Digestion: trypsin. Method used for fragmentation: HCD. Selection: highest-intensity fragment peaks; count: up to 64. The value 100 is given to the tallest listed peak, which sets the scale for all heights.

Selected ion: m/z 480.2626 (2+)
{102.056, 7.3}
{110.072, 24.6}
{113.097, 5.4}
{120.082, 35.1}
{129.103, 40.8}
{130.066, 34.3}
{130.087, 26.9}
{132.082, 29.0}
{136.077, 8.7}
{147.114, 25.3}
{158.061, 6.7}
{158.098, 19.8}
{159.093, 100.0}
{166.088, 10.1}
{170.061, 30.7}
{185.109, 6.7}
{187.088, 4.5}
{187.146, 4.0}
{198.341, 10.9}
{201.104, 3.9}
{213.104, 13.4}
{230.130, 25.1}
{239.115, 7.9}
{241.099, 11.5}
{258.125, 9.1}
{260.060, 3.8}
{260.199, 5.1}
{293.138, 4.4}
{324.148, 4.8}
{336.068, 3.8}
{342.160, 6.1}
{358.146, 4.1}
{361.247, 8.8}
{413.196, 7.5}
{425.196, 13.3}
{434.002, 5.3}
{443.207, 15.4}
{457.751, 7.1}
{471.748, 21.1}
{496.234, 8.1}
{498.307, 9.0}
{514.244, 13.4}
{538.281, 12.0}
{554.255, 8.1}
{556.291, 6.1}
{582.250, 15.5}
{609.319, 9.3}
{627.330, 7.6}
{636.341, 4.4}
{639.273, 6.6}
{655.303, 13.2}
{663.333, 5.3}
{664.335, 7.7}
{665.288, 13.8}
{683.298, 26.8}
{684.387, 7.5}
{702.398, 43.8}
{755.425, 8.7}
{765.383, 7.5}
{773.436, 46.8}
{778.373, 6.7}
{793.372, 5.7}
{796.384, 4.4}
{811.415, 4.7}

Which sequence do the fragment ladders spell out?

A neutral mass of 958.511 Da follows from the precursor at m/z 480.2626 with charge 2+.

Stepping through the y ions from the C-terminus, beginning from water plus a proton (19.018):
y1 147.114: +128.096 = K
y2 260.199: +113.085 = L/I
y3 361.247: +101.048 = T
y4 498.307: +137.060 = H
y6 702.398: +204.091 = a gap that could be F + G
y7 773.436: +71.038 = A
Intact peptide (MH+) less the final y ion: 186.08 = W

Putting the steps together: WA[gap 204.091]HTLK. This is not a full sequence. Each L may be isoleucine.

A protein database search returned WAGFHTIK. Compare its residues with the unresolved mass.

Gap 204.091 -> GF (204.090)
The whole peptide comes to 958.502 Da, against 958.511 measured.

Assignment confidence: 0.99
Interpreted peaks: 147.114 (y1+ +K) | 260.199 (y2+ +I) | 361.247 (y3+ +T) | 498.307 (y4+ +H) | 702.398 (y6+ +GF) | 773.436 (y7+ +A) | 258.125 (b2+ +WA) | 129.103 (y1-H2O+) | 130.087 (y1-NH3+) | 684.387 (y6-H2O+) | 755.425 (y7-H2O+) | 230.130 (a2+) | 471.748 (prec-NH3++) | 239.115 (internal HT) | 342.160 (internal GFH) | 413.196 (internal AGFH) | 443.207 (internal GFHT) | 110.072 (H immonium) | 120.082 (F immonium) | 159.093 (W immonium)